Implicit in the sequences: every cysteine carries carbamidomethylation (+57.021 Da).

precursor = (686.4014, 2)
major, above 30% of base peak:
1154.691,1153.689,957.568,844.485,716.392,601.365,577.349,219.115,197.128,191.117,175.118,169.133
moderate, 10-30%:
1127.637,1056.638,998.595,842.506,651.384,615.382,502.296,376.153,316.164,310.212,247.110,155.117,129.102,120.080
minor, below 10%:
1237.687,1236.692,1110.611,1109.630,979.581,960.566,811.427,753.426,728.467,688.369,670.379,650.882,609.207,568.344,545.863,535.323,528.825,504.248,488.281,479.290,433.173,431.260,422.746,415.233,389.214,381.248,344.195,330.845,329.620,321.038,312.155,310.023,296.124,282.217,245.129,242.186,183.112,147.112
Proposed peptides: {"AFPVIKDLVVDR": "99%"}
Modified residues: none
Elemental formula: C64H106N16O17
Theoretical neutral mass: 1370.7922 Da
Bond coverage: 10 of 11
Protein: Succinate dehydrogenase/fumarate reductase iron-sulfur subunit (Fjoh_0675, A5FM51)
Protein positions: 106-117
Organism: Flavobacterium johnsoniae
Ions assigned: {"175.118": "y1 +R", "389.214": "y3 +VD", "488.281": "y4 +V", "601.365": "y5 +L", "716.392": "y6 +D", "844.485": "y7 +K", "422.746": "y7^2", "957.568": "y8 +I", "479.290": "y8^2", "1056.638": "y9 +V", "528.825": "y9^2", "1153.689": "y10 +P", "577.349": "y10^2", "650.882": "y11^2 +F", "219.115": "b2 +AF", "316.164": "b3 +P", "415.233": "b4 +V", "568.344": "y10-H2O^2", "753.426": "b7-H2O", "191.117": "a2", "169.133": "internal-PV-CO", "197.128": "internal-PV", "242.186": "internal-IK", "245.129": "internal-FP", "310.212": "internal-PVI", "344.195": "internal-FPV", "120.080": "immonium F", "1154.691": "y10 isotope"}

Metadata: The origin of the sample is Flavobacterium johnsoniae UW101. Conditions of this sample: strain: UW101; extract: SDS-PAGE gel bands, trypsin digest. Digestion enzyme: trypsin. The mass spectrometer used for acquisition was Orbitrap Fusion Lumos.